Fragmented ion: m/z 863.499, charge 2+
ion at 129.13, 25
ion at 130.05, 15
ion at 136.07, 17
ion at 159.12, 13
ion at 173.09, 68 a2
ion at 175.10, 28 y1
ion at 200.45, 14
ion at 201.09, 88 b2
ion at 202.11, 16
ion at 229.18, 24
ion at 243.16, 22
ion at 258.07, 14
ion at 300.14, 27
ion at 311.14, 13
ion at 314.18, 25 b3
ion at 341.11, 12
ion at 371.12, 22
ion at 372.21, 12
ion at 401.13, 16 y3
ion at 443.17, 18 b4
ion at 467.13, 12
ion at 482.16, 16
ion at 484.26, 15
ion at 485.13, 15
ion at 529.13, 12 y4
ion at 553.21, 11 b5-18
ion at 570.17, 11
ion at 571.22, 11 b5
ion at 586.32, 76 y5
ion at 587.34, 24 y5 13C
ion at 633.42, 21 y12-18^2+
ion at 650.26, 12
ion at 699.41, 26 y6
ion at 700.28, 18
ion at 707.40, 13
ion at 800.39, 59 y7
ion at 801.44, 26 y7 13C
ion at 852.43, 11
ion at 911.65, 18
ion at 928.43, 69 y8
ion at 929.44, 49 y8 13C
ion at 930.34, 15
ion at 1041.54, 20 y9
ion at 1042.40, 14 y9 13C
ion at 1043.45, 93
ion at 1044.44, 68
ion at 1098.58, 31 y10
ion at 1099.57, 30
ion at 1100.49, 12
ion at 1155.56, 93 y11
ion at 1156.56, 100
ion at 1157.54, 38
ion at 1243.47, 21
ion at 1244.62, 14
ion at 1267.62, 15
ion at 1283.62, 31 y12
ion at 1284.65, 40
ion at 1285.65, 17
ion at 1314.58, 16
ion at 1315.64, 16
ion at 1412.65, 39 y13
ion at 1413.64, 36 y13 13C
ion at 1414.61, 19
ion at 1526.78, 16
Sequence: TVIEQGGIQTIGQLIR [confident]
Modifications: none
Formula: C75H132N22O24
Calculated mass: 1724.9785 Da
Explained intensity: 49%
Cleavages seen: 13 of 15
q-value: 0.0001
Neutral mass: 1724.983 Da

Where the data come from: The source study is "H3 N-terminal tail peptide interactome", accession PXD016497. Origin (species): Xenopus laevis. Experimental condition: material: egg extract; extract: biotinylated H3.3 N-terminal tail peptide pull-down, streptavidin beads. The protein sample was treated with trypsin for digestion. The instrument in this experiment was Orbitrap Fusion; ions were fragmented by HCD. Fragment m/z values are accurate only to about 0.5.